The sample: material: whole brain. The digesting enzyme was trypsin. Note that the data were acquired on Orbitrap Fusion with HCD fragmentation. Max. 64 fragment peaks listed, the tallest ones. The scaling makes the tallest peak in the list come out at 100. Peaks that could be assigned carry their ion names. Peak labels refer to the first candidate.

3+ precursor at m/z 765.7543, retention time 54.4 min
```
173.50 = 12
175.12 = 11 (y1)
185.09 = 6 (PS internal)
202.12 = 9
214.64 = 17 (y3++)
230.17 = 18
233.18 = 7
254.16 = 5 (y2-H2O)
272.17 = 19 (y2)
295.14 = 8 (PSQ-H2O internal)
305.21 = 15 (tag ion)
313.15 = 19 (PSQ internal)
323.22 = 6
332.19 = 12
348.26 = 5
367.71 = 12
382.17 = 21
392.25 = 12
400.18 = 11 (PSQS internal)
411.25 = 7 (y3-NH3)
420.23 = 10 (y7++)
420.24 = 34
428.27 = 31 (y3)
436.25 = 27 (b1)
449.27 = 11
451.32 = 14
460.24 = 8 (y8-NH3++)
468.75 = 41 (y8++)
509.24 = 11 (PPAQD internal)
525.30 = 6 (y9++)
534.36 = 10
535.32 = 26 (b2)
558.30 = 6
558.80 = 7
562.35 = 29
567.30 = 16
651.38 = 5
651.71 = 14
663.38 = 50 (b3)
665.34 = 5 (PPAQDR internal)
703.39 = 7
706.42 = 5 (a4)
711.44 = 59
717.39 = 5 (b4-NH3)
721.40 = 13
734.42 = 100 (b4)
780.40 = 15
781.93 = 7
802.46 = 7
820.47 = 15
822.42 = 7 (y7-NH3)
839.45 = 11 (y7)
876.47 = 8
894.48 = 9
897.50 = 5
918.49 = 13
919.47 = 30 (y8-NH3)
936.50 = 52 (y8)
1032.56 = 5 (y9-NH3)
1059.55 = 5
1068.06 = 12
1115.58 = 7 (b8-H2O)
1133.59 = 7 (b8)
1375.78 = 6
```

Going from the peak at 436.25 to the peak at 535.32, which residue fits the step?
The gap is 99.07, which matches valine (V), residue mass 99.07.

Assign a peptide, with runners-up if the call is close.
(tmtpro)-MVQAPSQSLLPPAQDRPR, confident

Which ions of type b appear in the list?
b1, b2, b3, b4 and b8.

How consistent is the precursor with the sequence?
Using the theoretical m/z of 765.7569, one obtains an error of -3.4 ppm.

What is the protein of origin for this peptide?
Serine/arginine repetitive matrix 2 (Srrm2, A0A8I6A2Y2), residues 2389 to 2406; number of other genes with the same peptide: 1.